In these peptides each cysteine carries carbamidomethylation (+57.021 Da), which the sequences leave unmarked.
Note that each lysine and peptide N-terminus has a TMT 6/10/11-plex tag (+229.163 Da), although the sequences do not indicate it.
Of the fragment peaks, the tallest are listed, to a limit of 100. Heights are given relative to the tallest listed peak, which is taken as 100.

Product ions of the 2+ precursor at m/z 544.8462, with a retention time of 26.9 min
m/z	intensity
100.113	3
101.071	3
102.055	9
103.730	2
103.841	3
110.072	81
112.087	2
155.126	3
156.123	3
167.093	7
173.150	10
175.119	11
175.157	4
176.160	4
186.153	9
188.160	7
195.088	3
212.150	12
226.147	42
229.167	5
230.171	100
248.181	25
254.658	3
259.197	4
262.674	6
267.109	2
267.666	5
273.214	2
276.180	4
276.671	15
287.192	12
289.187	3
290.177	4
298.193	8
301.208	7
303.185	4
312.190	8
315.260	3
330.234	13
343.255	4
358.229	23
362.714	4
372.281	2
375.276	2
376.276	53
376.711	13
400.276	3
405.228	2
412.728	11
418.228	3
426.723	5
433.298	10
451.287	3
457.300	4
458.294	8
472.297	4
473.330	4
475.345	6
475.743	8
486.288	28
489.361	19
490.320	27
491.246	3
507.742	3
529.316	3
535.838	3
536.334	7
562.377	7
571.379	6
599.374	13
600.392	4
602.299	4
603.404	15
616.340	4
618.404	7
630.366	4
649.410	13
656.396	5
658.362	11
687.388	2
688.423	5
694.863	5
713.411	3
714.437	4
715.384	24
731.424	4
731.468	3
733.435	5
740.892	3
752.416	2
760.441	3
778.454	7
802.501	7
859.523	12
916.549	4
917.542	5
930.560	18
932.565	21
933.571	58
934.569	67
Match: GAQLGGK (confidence 99%)
Formula: C42[13C]8H87N11[15N]2O13; Theoretical neutral mass: 1087.6755 Da; Precursor error: +2.1 ppm; Share of listed intensity explained: 32%; Cleavages seen: 6 of 6; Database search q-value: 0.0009; Neutral mass: 1087.678 Da
Fragment assignments:
101.071	imm. Q
230.171	intact tag
259.197	a1+
287.192	b1+
330.234	a2+
358.229	b2+
376.276	y1+
433.298	y2+
458.294	a3+
486.288	b3+
490.320	y3+
535.838	parent-H2O++
536.334	parent-NH3++
571.379	a4+
599.374	b4+
603.404	y4+
656.396	b5+
713.411	b6+
714.437	y5-NH3+
731.468	y5+
802.501	y6+

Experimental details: Enzyme: trypsin. For these measurements the instrument was Q Exactive and fragmentation was done by HCD.